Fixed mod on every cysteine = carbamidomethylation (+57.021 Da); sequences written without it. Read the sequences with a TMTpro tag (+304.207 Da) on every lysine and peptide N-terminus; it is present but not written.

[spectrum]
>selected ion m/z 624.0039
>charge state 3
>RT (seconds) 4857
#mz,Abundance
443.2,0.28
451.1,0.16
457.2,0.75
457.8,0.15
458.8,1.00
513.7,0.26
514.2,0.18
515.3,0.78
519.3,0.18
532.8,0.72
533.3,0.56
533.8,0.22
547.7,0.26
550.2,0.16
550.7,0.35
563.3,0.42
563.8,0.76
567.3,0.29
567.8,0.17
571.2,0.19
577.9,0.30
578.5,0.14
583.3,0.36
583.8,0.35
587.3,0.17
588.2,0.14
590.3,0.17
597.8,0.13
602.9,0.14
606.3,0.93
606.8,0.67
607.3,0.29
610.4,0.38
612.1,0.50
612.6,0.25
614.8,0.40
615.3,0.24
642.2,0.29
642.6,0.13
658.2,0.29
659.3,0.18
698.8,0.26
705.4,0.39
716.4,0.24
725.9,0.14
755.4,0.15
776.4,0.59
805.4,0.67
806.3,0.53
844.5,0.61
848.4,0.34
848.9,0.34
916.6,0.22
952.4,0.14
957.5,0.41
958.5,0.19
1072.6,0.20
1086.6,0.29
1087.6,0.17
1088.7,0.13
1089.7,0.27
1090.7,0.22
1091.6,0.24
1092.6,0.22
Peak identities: 457.2 b(6)++ or y(4)-NH3, 514.2 b(7)++, 547.7 y(9)++, 577.9 b(8)++, 583.3 y(10)++, 587.3 y(5), 642.6 b(9)++, 705.4 b(4), 716.4 y(6), 725.9 y(13)++, 755.4 b(11)++, 776.4 b(5), 844.5 y(7), 848.9 b(13)++, 957.5 y(8), 958.5 y(8) iso1
Sequence: DGVEAHLQELLADR, very strong, 99%
Molecular formula: C74[13C]7H133N21[15N]2O27 | Calculated monoisotopic mass: 1868.9917 Da | Explained intensity: 25% | Observed mass: 1868.990 Da

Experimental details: Taxonomy: Streptomyces formicae. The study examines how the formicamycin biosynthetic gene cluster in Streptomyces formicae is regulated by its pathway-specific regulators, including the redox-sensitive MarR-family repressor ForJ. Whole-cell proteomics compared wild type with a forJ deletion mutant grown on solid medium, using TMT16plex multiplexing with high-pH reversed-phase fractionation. Sample conditions: material: whole-cell biomass; medium: SFM agar; time: 5 days growth. The enzyme used for digestion was trypsin. How were the spectra acquired? On Orbitrap Eclipse, using CID. Expect fragment mass errors of up to 0.5 m/z.